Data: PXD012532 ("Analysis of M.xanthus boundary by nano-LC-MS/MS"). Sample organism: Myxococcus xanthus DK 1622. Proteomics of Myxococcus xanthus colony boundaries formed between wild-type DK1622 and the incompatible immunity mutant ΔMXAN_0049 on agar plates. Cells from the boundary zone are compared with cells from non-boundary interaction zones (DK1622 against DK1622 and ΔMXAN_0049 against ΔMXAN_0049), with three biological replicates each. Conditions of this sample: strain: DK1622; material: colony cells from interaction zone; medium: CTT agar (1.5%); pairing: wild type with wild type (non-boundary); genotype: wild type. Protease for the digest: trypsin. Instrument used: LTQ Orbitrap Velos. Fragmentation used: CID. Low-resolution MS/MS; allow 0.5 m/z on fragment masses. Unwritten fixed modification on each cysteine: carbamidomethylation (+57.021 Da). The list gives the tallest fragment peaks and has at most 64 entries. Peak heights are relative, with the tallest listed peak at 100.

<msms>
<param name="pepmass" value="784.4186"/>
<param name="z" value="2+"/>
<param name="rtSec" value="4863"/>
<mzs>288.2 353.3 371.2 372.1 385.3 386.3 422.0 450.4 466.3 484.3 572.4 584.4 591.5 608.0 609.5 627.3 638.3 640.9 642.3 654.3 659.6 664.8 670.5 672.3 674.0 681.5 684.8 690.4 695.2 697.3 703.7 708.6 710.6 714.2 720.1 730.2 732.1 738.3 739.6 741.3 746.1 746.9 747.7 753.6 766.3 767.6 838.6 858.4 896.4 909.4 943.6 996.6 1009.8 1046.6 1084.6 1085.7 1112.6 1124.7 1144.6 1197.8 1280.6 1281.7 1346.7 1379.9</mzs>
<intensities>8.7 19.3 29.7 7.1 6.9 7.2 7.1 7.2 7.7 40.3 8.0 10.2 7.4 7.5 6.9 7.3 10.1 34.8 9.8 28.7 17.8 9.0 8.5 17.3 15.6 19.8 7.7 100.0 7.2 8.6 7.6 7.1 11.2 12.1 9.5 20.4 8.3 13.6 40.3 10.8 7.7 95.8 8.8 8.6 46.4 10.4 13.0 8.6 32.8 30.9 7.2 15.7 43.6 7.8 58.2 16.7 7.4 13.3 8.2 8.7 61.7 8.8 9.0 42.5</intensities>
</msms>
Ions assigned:
m/z 288.2: y3
m/z 572.4: y6
m/z 659.6: y7
m/z 730.2: y8
m/z 858.4: y9
m/z 1084.6: y11
m/z 1197.8: y12
m/z 371.2: b3
m/z 484.3: b4
m/z 710.6: b6
m/z 838.6: b7
m/z 909.4: b8
m/z 996.6: b9
m/z 1124.7: b10
m/z 1280.6: b12
m/z 1379.9: b13
m/z 642.3: y7-NH3
m/z 353.3: b3-H2O
m/z 466.3: b4-H2O
m/z 372.1: b3 isotope
m/z 1085.7: y11 isotope
m/z 1281.7: b12 isotope
Proposed sequence: ELQLPEQASQGVVLG
Conf.: 99%
Modifications: none; Formula: C68H114N18O24; Share of listed intensity explained: 38%; Backbone bonds with an ion: 9 of 14; Protein match: Lipoprotein (MXAN_4900, Q1D2R6); Protein positions: 53-67; Taxon: Myxococcus xanthus; Neutral mass: 1566.823 Da; Specificity: one end was not made by the enzyme